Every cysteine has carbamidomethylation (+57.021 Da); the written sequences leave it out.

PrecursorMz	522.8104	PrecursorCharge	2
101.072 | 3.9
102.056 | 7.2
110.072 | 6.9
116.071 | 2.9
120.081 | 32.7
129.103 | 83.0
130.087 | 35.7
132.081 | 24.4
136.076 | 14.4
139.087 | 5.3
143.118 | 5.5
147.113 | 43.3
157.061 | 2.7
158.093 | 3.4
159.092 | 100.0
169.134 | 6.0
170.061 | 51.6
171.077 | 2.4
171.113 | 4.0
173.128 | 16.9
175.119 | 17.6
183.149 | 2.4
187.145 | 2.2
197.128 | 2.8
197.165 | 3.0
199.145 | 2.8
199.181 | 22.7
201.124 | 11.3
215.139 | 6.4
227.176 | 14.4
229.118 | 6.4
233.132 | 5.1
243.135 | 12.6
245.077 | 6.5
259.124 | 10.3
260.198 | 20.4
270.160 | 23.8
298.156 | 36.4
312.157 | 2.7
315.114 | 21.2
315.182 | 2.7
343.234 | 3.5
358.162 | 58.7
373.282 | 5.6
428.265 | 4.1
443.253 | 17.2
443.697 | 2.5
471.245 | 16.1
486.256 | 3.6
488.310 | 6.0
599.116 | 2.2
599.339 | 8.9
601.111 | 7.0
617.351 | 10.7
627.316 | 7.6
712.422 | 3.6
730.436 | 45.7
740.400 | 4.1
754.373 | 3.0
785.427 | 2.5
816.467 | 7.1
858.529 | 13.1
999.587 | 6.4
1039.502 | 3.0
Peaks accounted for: y1 147.113, y2 260.198, y3 373.282, y4 488.310, y5 617.351, y6 730.436, y7 858.529, b2 315.182, b3 428.265, b6 785.427, y1-H2O 129.103, y1-NH3 130.087, y5-H2O 599.339, y6-H2O 712.422, b2-NH3 298.156, internal IED 358.162, internal IEDI 471.245, internal KIED 486.256, immonium E 102.056, immonium W 159.092
First choice: WKIEDIIK
ID confidence: 0.99
Calculated mass: 1043.6015 Da | Precursor error: +4.5 ppm | Share of listed intensity explained: 55% | Backbone bonds with an ion: 7 of 7 | Precursor neutral mass: 1043.606 Da | Order not fixed by the main ion series: none

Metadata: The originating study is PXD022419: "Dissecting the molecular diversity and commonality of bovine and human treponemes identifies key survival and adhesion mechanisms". Proteins were cut into peptides with trypsin. The experiment used Q Exactive as its mass spectrometer.